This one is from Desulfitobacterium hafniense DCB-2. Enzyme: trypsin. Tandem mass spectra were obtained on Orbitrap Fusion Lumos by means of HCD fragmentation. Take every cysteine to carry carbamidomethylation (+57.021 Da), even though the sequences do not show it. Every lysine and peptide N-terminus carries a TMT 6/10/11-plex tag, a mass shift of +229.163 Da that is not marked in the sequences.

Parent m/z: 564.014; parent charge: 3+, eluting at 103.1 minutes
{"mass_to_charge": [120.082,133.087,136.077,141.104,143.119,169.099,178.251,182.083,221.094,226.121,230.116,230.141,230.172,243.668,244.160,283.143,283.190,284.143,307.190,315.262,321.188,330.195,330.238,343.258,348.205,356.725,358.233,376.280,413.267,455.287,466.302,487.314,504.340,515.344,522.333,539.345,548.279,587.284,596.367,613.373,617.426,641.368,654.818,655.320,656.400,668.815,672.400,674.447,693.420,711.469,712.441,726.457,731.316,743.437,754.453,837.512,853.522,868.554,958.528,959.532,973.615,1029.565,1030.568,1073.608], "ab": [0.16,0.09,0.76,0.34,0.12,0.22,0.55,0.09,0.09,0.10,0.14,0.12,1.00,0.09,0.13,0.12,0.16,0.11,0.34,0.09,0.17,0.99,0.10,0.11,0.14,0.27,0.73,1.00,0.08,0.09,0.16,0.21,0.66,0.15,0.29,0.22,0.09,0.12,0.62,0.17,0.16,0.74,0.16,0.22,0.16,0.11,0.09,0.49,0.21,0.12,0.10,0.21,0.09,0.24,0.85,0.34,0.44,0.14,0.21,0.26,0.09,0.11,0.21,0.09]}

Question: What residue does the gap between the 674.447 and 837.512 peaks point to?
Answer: With a residue mass of 163.063, tyrosine (Y) matches the gap of 163.065.

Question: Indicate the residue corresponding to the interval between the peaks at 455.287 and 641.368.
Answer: The residue matching the gap of 186.081 is tryptophan (W), residue mass 186.079.

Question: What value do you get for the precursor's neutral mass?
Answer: Result 1689.020 Da; calc: (m/z − 1.00728) × 3.

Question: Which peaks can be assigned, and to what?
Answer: Imm-Y = 136.08; int. YG = 221.09; whole tag = 230.17; y2-NH3++ = 244.16; int. PW = 284.14; a1 = 330.24; b1 = 358.23; y1 = 376.28; b2 = 455.29; y2-NH3 = 487.31; y2 = 504.34; a3 = 613.37; y3 = 617.43; b3 = 641.37; y4 = 674.45; a4 = 726.46; b4 = 754.45; y5 = 837.51; b5 = 853.52; b7 = 1073.61

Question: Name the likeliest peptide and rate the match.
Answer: QPWIVYGLQK
ID confidence: 0.99

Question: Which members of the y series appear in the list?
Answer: y1, y2, y3, y4 and y5.

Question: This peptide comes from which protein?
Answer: Cytochrome bd ubiquinol oxidase subunit I (Dhaf_1310, B8G248), residues 389 to 398.